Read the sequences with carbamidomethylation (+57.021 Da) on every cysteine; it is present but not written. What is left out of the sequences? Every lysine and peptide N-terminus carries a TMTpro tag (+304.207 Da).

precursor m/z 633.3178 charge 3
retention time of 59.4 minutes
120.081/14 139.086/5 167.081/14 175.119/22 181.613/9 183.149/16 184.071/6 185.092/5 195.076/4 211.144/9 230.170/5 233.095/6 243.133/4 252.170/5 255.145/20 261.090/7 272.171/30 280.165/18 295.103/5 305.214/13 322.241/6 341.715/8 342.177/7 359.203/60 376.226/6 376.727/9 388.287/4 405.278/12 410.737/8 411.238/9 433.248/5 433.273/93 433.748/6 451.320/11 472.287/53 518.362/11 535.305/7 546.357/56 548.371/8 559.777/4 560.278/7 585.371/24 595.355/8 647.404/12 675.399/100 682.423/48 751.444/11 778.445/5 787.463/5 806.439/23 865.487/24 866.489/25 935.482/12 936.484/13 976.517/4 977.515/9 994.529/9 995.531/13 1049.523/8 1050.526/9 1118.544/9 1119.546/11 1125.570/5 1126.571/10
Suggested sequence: QLEMENS[+79.9663]PLLSPR (99%)
PTMs: phosphorylation on S7
Calculated mass: 1896.9341 Da
Precursor error: -1.3 ppm
Matched intensity: 81%
Protein: Band 4.1-like protein 5 (EPB41L5, Q9HCM4)
Position in protein: 511-523
Species: Homo sapiens
Measured neutral mass: 1896.932 Da
Stretches of unproven order: none
Identified fragments:
| m/z | ion |
|---|---|
| 167.081 | internal SP-H2O |
| 175.119 | y1 |
| 183.149 | internal PL-CO |
| 185.092 | internal SP |
| 211.144 | internal PL |
| 233.095 | internal EM-CO |
| 243.133 | internal LE |
| 255.145 | y2-NH3 |
| 261.090 | internal EM |
| 272.171 | y2 |
| 305.214 | intact tag |
| 341.715 | y6++ |
| 342.177 | y3-NH3 |
| 359.203 | y3 |
| 376.226 | y7-H3PO4++ |
| 405.278 | a1 |
| 433.248 | y8-H3PO4++ |
| 433.273 | b1 |
| 433.748 | y8-H3PO4++ isotope |
| 472.287 | y4 |
| 518.362 | a2 |
| 546.357 | b2 |
| 585.371 | y5 |
| 647.404 | a3 |
| 675.399 | b3 |
| 682.423 | y6 |
| 751.444 | y7-H3PO4 |
| 778.445 | a4 |
| 806.439 | b4 |
| 865.487 | y8-H3PO4 |
| 866.489 | y8-H3PO4 isotope |
| 935.482 | b5 |
| 936.484 | b5 isotope |
| 994.529 | y9-H3PO4 |
| 1049.523 | b6 |
| 1050.526 | b6 isotope |
| 1118.544 | b7-H3PO4 |
| 1119.546 | b7-H3PO4 isotope |
| 1125.570 | y10-H3PO4 |

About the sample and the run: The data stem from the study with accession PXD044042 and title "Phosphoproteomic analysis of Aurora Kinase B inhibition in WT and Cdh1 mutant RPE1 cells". Sample species: Homo sapiens. Sample conditions: strain: RPE1; material: cells; tmt mix: wild type and Cdh1 mutant, barasertib and untreated. The digestion used trypsin. Mass spectrometer Orbitrap Eclipse, fragmentation HCD.